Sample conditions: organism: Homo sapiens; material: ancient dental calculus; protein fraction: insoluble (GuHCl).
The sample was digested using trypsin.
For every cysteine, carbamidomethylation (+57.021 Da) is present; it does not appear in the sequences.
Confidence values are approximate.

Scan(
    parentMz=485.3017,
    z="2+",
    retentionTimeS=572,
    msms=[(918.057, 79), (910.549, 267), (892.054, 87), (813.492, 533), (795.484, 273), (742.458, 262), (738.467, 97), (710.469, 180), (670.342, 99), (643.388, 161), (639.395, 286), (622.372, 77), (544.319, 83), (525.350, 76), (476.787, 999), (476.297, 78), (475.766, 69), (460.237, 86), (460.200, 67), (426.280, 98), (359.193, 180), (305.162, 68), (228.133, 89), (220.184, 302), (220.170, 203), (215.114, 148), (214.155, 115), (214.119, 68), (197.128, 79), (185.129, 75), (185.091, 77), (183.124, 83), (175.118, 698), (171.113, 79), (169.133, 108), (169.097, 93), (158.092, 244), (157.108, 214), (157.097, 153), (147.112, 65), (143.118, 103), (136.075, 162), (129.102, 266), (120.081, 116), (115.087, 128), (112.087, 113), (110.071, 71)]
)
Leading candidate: RAVVVNVGR
Estimated probability: 99%
Alternatives: nothing close
Modifications: none; Molecular formula: C41H76N16O11; Error: +0.9 ppm; Intensity explained: 66%; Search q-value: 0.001; Residues the ladder does not order: none
Matched peaks:
112.09 → imm(R-NH3)
129.10 → int VG-CO
143.12 → int AV-CO
157.10 → int VG
157.11 → y1-H2O
158.09 → y1-NH3
171.11 → int AV
175.12 → y1
214.12 → int VN
215.11 → y2-NH3
426.28 → b4
476.30 → precursor-H2O++
476.79 → precursor-NH3++
525.35 → b5
544.32 → y5
622.37 → b6-NH3
639.40 → b6
643.39 → y6
710.47 → a7
738.47 → b7
742.46 → y7
795.48 → b8
813.49 → y8